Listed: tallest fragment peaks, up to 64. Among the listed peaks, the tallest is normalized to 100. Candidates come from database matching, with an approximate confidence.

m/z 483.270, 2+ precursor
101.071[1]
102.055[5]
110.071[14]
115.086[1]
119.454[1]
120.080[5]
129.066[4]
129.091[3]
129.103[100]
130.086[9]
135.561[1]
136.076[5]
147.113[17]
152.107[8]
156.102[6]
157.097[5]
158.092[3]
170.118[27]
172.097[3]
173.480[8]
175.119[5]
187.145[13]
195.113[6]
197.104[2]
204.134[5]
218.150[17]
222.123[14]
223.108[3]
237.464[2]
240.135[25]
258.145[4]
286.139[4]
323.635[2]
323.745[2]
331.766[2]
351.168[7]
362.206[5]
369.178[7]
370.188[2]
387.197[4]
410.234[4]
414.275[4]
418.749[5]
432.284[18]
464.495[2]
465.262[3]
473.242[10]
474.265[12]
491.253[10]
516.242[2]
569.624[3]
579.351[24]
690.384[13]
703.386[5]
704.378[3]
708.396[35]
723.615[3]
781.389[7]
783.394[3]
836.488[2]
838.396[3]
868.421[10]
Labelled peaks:
147.113 y1+ +K
218.150 y2+ +A
432.284 y3+ +K[+86.0368]
579.351 y4+ +F
708.396 y5+ +E
836.488 y6+ +K
418.749 y6++
258.145 b2+ +EK
129.103 y1-H2O+
130.086 y1-NH3+
414.275 y3-H2O+
690.384 y5-H2O+
410.234 y6-NH3++
240.135 b2-H2O+
369.178 b3-H2O+
516.242 b4-H2O+
102.055 a1+
474.265 p-H2O++
473.242 internal-EFK[+86.0368]-H2O
491.253 internal-EFK[+86.0368]
120.080 imm F
Proposed peptides:
- EKEFK[+86.0368]AK (confidence 90%)
Calculated monoisotopic mass: 964.5229 Da | Backbone bonds with an ion: 6 of 6 | Source protein: V-type proton ATPase subunit G 1 (Atp6v1g1, Q9CR51) | Protein positions: 52-58 | Neutral mass: 964.525 Da | Order not fixed by the main ion series: none

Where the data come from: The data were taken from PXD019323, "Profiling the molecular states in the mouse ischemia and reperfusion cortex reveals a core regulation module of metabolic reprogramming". The origin of the sample is Mus musculus. The digesting enzyme was trypsin. Precursors were fragmented using HCD; instrument: Q Exactive Plus.